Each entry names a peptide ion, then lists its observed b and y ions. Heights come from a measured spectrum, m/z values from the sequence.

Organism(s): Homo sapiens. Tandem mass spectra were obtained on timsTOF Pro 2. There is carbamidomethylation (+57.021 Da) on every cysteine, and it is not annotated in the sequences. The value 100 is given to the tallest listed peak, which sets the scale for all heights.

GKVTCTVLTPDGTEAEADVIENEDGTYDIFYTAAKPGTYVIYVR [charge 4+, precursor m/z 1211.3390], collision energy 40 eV
746.387 [10%] b7
830.398 [40%] b16^2
859.471 [23%] b8
865.917 [23%] b17^2
923.430 [47%] b18^2
960.518 [46%] b9
1029.507 [10%] b20^2
1094.028 [100%] b21^2
1121.083 [91%] y19^2
1149.594 [38%] y20^2
1207.107 [45%] y21^2
1215.571 [47%] b23^2
1271.629 [29%] y22^2
1301.595 [31%] b25^2
1328.650 [51%] y23^2
1330.667 [47%] b13
1393.171 [22%] y24^2
1449.714 [28%] y25^2
1499.248 [39%] y26^2
1530.747 [23%] b15
1556.761 [22%] y27^2

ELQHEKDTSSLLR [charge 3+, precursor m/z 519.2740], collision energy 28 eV
288.179 [54%] y5^2
338.703 [100%] y6^2
401.287 [57%] y3
440.712 [52%] b7^2
488.319 [89%] y4
524.785 [10%] y9^2
575.351 [85%] y5
593.315 [59%] y10^2
634.810 [92%] b11^2
637.294 [36%] b5
657.344 [25%] y11^2
676.399 [44%] y6
713.886 [52%] y12^2
791.426 [60%] y7
919.521 [44%] y8
1048.563 [24%] y9

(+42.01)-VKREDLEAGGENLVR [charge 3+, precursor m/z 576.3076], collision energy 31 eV
335.680 [31%] b5^2
372.704 [35%] y7^2
392.222 [15%] b6^2
456.743 [23%] b7^2
472.743 [10%] y9^2
492.261 [13%] b8^2
529.285 [32%] y10^2
555.325 [42%] b4
586.799 [29%] y11^2
630.357 [5%] y5
651.320 [23%] y12^2
670.352 [40%] b5
687.378 [18%] y6
729.371 [20%] y13^2
744.400 [65%] y7
783.436 [42%] b6
815.437 [24%] y8
944.480 [100%] y9
983.516 [5%] b8
1040.537 [5%] b9
1057.564 [25%] y10
1172.591 [42%] y11

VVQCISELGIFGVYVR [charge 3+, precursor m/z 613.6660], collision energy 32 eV
327.203 [27%] b3
427.250 [31%] y7^2
437.251 [32%] y3
487.233 [51%] b4
536.319 [30%] y4
593.341 [100%] y5
600.317 [50%] b5
740.409 [66%] y6
816.392 [22%] b7
853.493 [40%] y7
910.515 [36%] y8
986.498 [31%] b9
1023.599 [23%] y9
1099.582 [40%] b10
1239.673 [49%] y11

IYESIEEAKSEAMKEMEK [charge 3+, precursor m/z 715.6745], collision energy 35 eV
276.155 [94%] y2
277.155 [65%] b2
406.197 [56%] b3
407.196 [48%] y3
536.238 [87%] y4
605.794 [57%] y10^2
641.312 [42%] y11^2
664.333 [11%] y5
705.834 [34%] y12^2
770.355 [50%] y13^2
795.374 [21%] y6
826.897 [61%] y14^2
866.411 [23%] y7
870.413 [52%] y15^2
934.934 [100%] y16^2
935.434 [88%] b16^2
935.436 [24%] b8
995.454 [52%] y8
1016.466 [81%] y17^2
1082.486 [20%] y9
1210.581 [49%] y10
1410.660 [30%] y12

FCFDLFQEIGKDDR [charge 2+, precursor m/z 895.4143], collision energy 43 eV
290.146 [51%] y2
308.106 [33%] b2
405.173 [20%] y3
455.175 [48%] b3
533.268 [39%] y4
570.202 [59%] b4
590.289 [90%] y5
683.286 [23%] b5
703.373 [59%] y6
830.354 [23%] b6
832.416 [52%] y7
958.413 [17%] b7
960.474 [38%] y8
1087.455 [16%] b8
1107.543 [100%] y9
1200.539 [8%] b9
1220.627 [28%] y10
1335.654 [59%] y11
1482.722 [9%] y12
1500.683 [51%] b12
1615.710 [18%] b13

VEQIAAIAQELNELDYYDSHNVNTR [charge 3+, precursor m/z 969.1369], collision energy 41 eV
357.177 [45%] b3
470.261 [65%] b4
541.298 [13%] b5
603.321 [27%] y5
725.419 [16%] b7
740.380 [15%] y6
827.412 [15%] y7
926.927 [28%] y15^2
1055.477 [27%] y17^2
1090.996 [13%] y18^2
1147.538 [100%] y19^2
1183.056 [49%] y20^2
1268.565 [61%] y10
1275.117 [38%] y22^2